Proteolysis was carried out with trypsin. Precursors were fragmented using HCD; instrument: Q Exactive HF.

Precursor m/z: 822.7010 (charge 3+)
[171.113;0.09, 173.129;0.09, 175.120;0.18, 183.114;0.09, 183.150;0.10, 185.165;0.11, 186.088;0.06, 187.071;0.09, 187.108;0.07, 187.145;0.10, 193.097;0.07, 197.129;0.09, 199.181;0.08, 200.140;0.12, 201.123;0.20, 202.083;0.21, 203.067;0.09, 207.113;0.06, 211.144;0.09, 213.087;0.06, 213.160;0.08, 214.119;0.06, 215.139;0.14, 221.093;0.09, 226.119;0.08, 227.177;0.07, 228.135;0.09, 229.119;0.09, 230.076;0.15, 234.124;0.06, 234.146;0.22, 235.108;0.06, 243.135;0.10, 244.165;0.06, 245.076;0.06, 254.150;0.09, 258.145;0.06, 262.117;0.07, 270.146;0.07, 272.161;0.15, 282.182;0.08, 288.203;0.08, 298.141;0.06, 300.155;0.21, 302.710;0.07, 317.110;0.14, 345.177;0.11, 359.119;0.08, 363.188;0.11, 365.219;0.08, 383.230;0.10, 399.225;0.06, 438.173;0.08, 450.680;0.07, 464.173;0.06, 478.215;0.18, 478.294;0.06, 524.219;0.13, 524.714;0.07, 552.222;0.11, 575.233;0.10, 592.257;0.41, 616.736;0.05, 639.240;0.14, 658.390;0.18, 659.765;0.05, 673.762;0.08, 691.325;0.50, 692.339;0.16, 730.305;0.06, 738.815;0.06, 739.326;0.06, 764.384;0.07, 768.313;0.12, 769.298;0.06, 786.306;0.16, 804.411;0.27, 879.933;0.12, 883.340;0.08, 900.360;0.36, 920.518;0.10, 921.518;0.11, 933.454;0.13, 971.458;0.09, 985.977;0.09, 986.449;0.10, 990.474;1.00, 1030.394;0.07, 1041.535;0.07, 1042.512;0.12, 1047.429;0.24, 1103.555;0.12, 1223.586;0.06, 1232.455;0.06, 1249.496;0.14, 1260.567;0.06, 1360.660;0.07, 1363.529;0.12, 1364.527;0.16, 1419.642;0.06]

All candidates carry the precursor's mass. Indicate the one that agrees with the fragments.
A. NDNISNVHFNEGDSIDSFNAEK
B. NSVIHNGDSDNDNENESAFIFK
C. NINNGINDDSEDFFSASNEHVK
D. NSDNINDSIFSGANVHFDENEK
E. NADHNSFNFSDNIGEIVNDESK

Result: E, NADHNSFNFSDNIGEIVNDESK. Count of matched b and y ions: 1 for A, 2 for B, 1 for C, 2 for D and 22 for E.

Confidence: 0.99
Peaks accounted for:
171.11  internal IG
185.17  internal IV-CO
186.09  b2
187.07  internal AD
200.14  internal NI-CO
202.08  internal NS
203.07  internal SD
207.11  internal SF-CO
213.16  internal IV
214.12  internal VN
215.14  internal EI-CO
228.14  internal NI
230.08  internal DN
234.12  internal FN-CO
234.15  y2
235.11  internal SF
243.14  internal EI
245.08  internal DE
262.12  internal FN
300.16  internal IGE
317.11  internal SDN
345.18  y3-H2O
359.12  internal NDE
363.19  y3
399.23  internal GEIV
438.17  b4
450.68  b8^2+
478.22  y4
524.22  b9^2+
552.22  b5
575.23  y5-NH3
592.26  y5
616.74  b11-NH3^2+
639.24  b6
673.76  b12-NH3^2+
691.33  y6
730.31  b13-NH3^2+
738.82  b13^2+
768.31  b7-H2O
769.30  b7-NH3
786.31  b7
804.41  y7
883.34  b8-NH3
900.36  b8
933.45  y8
990.47  y9
1030.39  b9-NH3
1047.43  b9
1103.56  y10
1232.46  b11-NH3
1249.50  b11
1363.53  b12
1364.53  b12 isotope
1419.64  y13